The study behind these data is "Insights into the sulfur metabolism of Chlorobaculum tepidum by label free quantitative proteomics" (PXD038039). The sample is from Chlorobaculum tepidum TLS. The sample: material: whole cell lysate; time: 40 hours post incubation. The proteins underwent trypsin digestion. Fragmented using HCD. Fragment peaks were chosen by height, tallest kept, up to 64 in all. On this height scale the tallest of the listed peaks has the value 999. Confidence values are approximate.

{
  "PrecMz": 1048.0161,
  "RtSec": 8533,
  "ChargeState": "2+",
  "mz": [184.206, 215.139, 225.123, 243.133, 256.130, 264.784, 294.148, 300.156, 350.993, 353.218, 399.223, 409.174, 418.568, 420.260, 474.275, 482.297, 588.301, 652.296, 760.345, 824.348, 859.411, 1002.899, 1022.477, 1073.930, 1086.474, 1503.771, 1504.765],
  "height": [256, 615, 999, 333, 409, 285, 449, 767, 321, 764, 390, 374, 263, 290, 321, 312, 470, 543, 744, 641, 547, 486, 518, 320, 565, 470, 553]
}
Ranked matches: {"ELGVEPASILYVGDSGVDM(+15.99)K": "fairly confident"}
Modified residues: oxidation on M19 | Chemical formula: C91H147N21O33S | Error: -0.7 ppm | Protein match: phosphoglycolate phosphatase (gph, Q8KE05) | Measured neutral mass: 2094.018 Da | Residues the ladder does not order: E1-L2, E5-L10, Y11-V12, G13-D14, S15-V17, M19-K20
Peak labels: 225.12 [b2-H2O]; 300.16 [b3]; 760.35 [y8-CH4SO]; 824.35 [y8]; 215.14 [a2]; 1086.47 [y10]; 1504.77 [y15-CH4SO+i]; 859.41 [y9-CH4SO]; 652.30 [y6]; 1022.48 [y10-CH4SO]; 1503.77 [y15-CH4SO]; 588.30 [y6-CH4SO]; 294.15 [y2]; 256.13 [internal PAS]; 399.22 [b4]; 409.17 [y3]; 243.13 [b2]; 482.30 [internal PASIL]